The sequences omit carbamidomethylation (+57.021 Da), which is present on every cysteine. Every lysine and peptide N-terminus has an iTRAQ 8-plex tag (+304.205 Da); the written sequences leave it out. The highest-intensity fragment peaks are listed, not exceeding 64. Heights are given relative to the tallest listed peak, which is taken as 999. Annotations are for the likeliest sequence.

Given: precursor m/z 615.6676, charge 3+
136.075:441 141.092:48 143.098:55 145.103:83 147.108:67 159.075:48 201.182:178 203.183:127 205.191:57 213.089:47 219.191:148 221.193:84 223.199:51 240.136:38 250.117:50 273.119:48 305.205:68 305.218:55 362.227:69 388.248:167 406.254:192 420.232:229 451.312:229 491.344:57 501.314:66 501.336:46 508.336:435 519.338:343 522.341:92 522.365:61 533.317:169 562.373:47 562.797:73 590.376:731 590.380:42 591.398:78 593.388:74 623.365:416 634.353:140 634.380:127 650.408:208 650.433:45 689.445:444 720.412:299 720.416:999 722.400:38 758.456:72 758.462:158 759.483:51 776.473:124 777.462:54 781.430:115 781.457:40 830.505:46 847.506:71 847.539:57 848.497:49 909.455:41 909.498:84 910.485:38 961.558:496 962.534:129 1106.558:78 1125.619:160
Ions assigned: cleaved tag 305.205; b1 420.232; y1 451.312; y2 522.365; b2 533.317; y3 593.388; b3 634.380; y4 650.408; b4 781.430; b5 909.498; b7-H2O 1106.558
Proposed peptide: DITFQNTAGAAK
Confidence: 90%
Alternatives: none
Modifications: only the fixed ones | Monoisotopic mass: 1844.0253 Da | Precursor mass error: -24.0 ppm | Intensity explained: 15% | Bonds covered: 9 of 11 | Measured neutral mass: 1843.981 Da
Likely co-fragmented peptide: TLAVSANYPDGK (3+, m/z 615.33): y2 508.336; b2 519.338; b3 590.376; y3 623.365; b4 689.445; y4 720.412; b5 776.473; b6 847.506; b7 961.558

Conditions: Material from Arachis hypogaea was analysed. enzyme=trypsin. Tandem mass spectra were obtained on TripleTOF 5600.